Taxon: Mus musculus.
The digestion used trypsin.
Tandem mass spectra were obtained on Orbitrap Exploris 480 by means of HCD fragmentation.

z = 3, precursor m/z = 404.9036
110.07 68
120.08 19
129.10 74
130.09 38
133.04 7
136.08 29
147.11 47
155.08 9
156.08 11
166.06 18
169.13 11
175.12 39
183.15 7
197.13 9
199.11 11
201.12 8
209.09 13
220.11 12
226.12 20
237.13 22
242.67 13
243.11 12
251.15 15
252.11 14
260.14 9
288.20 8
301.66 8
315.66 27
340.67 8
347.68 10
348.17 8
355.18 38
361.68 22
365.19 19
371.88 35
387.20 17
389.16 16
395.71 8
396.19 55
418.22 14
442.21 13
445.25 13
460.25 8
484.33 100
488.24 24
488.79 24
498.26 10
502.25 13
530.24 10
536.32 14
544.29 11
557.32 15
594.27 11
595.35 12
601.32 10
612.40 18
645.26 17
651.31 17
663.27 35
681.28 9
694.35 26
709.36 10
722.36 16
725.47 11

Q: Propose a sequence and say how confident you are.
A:
1. VHGGHLQPVLR: secure

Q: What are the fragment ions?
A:
* 110.07 = H immonium
* 175.12 = y1
* 237.13 = b2
* 242.67 = y4^2
* 252.11 = internal HGG
* 288.20 = y2
* 365.19 = b7^2
* 371.88 = y10^3
* 484.33 = y4
* 488.24 = b5
* 488.79 = y9^2
* 557.32 = y10^2
* 595.35 = y5-17
* 601.32 = b6
* 725.47 = y6